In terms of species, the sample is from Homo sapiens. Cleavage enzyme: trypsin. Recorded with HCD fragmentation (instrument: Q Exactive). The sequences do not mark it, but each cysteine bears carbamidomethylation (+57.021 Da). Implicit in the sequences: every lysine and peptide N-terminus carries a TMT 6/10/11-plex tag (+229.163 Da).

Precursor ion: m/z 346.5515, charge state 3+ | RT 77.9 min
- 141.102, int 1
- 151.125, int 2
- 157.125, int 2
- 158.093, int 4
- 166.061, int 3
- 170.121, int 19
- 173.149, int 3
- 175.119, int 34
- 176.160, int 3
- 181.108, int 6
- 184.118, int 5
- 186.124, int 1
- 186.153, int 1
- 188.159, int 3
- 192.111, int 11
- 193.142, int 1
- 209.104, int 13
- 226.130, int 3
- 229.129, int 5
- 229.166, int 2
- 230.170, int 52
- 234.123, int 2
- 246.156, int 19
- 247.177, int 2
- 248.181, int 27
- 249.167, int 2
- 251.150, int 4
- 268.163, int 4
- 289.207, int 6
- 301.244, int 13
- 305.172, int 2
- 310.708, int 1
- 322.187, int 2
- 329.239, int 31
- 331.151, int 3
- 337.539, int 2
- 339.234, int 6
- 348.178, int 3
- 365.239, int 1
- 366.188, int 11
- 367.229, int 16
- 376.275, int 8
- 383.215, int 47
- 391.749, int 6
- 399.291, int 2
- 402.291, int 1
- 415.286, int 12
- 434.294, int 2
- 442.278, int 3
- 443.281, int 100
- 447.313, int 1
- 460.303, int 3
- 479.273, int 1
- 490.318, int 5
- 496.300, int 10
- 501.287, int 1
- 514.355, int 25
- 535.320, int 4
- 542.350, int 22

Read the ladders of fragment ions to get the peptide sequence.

A neutral mass of 1036.633 Da follows from the precursor at m/z 346.5515 with charge 3+.

y ions read from the C-terminal end; the starting point is water plus a proton (19.018):
y1 175.119: +156.101 = R
y2 246.156: +71.037 = A
y3 383.215: +137.059 = H
y4 496.300: +113.085 = L/I
Step from the final y ion to the whole peptide (MH+): 541.34 = a stretch that the mass alone does not identify

The b ladder begins at 1.007 (a proton) and is read from the N-terminus:
b1 329.239: +328.232 = V with the terminal +229.16
b2 443.281: +114.042 = N
b3 542.350: +99.069 = V

Matched to VNVIHAR, 1036.634 Da calc. Caveat: nothing in these steps tells L from I.

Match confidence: very high, 99%
Peaks accounted for: b2 at 443.281 | intact tag at 230.170 | y3 at 383.215 | y1 at 175.119 | b1 at 329.239 | a3 at 514.355 | b3 at 542.350 | y2 at 246.156 | int. HA at 209.104 | a1 at 301.244 | a2 at 415.286 | y3 2+ at 192.111 | y3-NH3 at 366.188 | y4 at 496.300 | int. HA-CO at 181.108 | y2-NH3 at 229.129 | int. IH at 251.150 | y1-NH3 at 158.093 | int. IHA at 322.187 | y4-NH3 at 479.273